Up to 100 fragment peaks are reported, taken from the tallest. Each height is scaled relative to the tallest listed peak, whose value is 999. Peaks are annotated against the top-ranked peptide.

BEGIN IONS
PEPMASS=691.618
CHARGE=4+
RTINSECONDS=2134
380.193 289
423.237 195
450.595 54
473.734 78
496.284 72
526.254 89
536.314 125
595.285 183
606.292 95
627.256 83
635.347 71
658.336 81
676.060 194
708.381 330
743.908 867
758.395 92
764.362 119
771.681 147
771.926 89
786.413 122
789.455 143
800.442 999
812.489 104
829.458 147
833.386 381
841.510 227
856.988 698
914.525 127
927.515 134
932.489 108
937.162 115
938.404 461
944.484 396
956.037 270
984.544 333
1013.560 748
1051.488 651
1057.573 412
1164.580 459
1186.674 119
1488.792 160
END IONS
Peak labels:
536.314	y4
829.458	y7
944.484	y8
1057.573	y9
708.381	y12 2+
743.908	y13 2+
800.442	y14 2+
856.988	y15 2+
380.193	b3
606.292	b5
764.362	b7
938.404	b8
1051.488	b9
526.254	b9 2+
1164.580	b10
Peptide: IHEPETGC[Propionamide]LLIATEKLDGVHIFEK
P(correct): 0.90
Mods: propionamide on C8 | Formula: C124H199N31O38S | Bonds covered: 12 of 23 | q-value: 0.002 | Precursor neutral mass: 2762.443 Da

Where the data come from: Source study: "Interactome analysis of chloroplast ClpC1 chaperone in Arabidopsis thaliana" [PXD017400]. The sample comes from Arabidopsis thaliana. Sample details: material: rosette leaf, StrepTactin affinity eluate. Proteolysis: trypsin. Analysis was carried out on Q Exactive.